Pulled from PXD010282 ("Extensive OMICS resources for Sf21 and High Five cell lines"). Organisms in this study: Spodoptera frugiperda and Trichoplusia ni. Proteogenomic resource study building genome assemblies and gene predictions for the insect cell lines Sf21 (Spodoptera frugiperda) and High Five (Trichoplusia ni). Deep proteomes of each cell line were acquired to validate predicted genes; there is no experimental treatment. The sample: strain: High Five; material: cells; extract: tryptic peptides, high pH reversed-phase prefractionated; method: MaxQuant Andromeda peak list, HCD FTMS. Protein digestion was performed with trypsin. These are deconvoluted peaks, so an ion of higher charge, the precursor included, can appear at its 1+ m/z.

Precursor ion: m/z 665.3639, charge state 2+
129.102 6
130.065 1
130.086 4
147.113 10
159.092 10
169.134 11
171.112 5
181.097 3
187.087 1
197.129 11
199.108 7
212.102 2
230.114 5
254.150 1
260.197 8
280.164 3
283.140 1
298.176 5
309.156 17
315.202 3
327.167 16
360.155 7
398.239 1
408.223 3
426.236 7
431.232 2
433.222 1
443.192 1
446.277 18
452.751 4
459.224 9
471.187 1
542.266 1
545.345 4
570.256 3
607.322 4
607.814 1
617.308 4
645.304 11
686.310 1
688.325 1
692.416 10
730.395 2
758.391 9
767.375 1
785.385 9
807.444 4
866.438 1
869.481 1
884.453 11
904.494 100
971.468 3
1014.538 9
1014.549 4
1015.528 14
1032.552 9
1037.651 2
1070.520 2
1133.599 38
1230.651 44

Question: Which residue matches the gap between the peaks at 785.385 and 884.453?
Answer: For a gap of 99.068, the match is valine (V), with residue mass 99.068.

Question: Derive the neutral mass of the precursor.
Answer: 1328.713 Da, where the mass equals 2 times (m/z − 1.00728).

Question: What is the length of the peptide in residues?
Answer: A total of 11 residues.

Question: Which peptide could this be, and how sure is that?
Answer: {"VPTQPDFVWLK": 0.99}

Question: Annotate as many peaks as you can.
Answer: y1-H2O at 129.102; y1-NH3 at 130.086; y1 at 147.113; Imm-W at 159.092; a2 at 169.134; PT-CO internal at 171.112; PT-H2O internal at 181.097; b2 at 197.129; PT internal at 199.108; TQ-H2O internal at 212.102; TQ internal at 230.114; y2 at 260.197; b3-H2O at 280.164; b3 at 298.176; PTQ-H2O internal at 309.156; PTQ internal at 327.167; PDF internal at 360.155; a4 at 398.239; b4-H2O at 408.223; b4 at 426.236; FVW internal at 433.222; y3 at 446.277; y7++ at 452.751; PDFV internal at 459.224; y4 at 545.345; y10-NH3++ at 607.322; PDFVW internal at 645.304; y5 at 692.416; PDFVWL internal at 758.391; b7-H2O at 767.375; b7 at 785.385; y6 at 807.444; b8-H2O at 866.438; b8 at 884.453; y7 at 904.494; y8-H2O at 1014.538; y8-NH3 at 1015.528; y8 at 1032.552; y9 at 1133.599; y10 at 1230.651

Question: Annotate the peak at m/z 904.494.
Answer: m/z 904.494 is due to y7, that is, the last 7 residues (PDFVWLK), charge 1+.

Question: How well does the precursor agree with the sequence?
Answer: The theoretical m/z is 665.3637, which gives an error of +0.3 ppm.

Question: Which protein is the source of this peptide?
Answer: phosphoinositide 5-phosphatase (LOC118273109, A0A2H1VXR7, Spodoptera frugiperda), residues 133 to 143 (other genes whose proteins hold it: 1).